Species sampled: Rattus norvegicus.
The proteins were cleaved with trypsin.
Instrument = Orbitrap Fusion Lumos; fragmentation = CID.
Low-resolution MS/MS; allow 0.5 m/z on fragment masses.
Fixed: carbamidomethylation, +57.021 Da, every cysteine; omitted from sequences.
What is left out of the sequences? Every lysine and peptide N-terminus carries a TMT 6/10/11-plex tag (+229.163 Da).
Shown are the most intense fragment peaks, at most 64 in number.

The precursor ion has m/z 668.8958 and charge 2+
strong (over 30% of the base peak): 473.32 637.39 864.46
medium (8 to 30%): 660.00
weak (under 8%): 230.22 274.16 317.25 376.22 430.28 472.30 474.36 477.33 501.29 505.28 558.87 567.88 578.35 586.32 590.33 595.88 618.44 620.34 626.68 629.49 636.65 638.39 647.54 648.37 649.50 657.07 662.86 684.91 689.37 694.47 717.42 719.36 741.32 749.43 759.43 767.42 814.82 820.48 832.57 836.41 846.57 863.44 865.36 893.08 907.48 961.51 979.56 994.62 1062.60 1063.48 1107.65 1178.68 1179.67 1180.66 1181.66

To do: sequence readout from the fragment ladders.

Neutral precursor mass: 1335.777 Da, from m/z 668.8958 at charge 2+.

b ions in order from the N-terminus, measured from a proton (1.007):
b1 317.25: +316.24 = S with the terminal +229.16
b2 430.28: +113.03 = L/I
b3 501.29: +71.01 = A
b4 648.37: +147.08 = F
b6 864.46: +216.09 = a gap consistent with D + T, or E + S
b7 961.51: +97.05 = P
From: last b ion; to: whole peptide (MH+ - H2O); difference: 357.26 = K(+229.16)

What the steps support is SLAF<gap 216.09>PK; they leave the rest open. Leu and Ile weigh the same, so both are written L.

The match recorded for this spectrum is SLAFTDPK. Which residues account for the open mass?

TD weighs 216.075, for the gap of 216.09.
Whole peptide: calculated 1335.780 Da, measured 1335.777.

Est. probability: 0.99
Peak assignments:
864.46 b6
473.32 y2 or a3
660.00 prec-H2O^2
865.36 b6 isotope
376.22 y1
648.37 b4
501.29 b3
961.51 b7
846.57 b6-H2O
907.48 y6
430.28 b2
317.25 b1
649.50 b4 isotope